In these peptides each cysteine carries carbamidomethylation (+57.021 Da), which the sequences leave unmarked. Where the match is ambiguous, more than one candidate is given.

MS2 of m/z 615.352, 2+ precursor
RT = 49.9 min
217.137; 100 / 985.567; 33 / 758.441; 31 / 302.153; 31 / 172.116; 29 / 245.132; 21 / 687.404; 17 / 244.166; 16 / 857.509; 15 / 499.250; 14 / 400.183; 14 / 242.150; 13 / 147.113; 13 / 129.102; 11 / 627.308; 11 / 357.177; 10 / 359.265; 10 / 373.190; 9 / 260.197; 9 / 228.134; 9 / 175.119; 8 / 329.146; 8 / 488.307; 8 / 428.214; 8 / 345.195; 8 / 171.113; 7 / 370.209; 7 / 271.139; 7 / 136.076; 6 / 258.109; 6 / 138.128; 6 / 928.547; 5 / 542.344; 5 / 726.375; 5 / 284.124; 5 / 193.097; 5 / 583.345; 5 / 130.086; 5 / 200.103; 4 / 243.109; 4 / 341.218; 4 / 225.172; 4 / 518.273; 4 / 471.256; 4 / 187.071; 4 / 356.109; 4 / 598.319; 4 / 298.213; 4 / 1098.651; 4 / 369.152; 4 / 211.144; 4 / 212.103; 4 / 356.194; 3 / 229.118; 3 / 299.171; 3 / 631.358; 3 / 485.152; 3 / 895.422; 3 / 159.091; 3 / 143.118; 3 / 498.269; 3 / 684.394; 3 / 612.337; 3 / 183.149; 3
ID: MLGAVAAQEVLK
Match probability: 99%
Competing matches: none
Calculated monoisotopic mass: 1228.6849 Da
Share of listed intensity explained: 70%
Protein match: Ubiquitin-like modifier-activating enzyme 7 (UBA7, P41226)
Fragment matches:
m/z 129.102: y1-18
m/z 130.086: y1-17
m/z 143.118: int(LG-28)
m/z 147.113: y1
m/z 171.113: int(LG)
m/z 200.103: int(AQ)
m/z 217.137: a2
m/z 228.134: int(GAV)
m/z 229.118: int(EV)
m/z 242.150: int(LGA)
m/z 245.132: b2
m/z 258.109: int(QE)
m/z 260.197: y2
m/z 271.139: int(AAQ)
m/z 299.171: int(GAVA)
m/z 302.153: b3
m/z 329.146: int(AQE)
m/z 341.218: int(LGAV)
m/z 345.195: a4
m/z 357.177: int(QEV)
m/z 359.265: y3
m/z 370.209: int(VAAQ)
m/z 373.190: b4
m/z 400.183: int(AAQE)
m/z 428.214: int(AQEV)
m/z 488.307: y4
m/z 687.404: y6
m/z 758.441: y7
m/z 857.509: y8
m/z 928.547: y9
m/z 985.567: y10
m/z 1098.651: y11

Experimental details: Sample origin: Homo sapiens. Conditions of this sample: clinical group: histologically normal; time: adult; material: monocytes; extract: basic reversed-phase peptide fractionation; method: basic reversed-phase fractionation, LTQ Orbitrap Elite; fraction: 22. Which fragmentation method? HCD.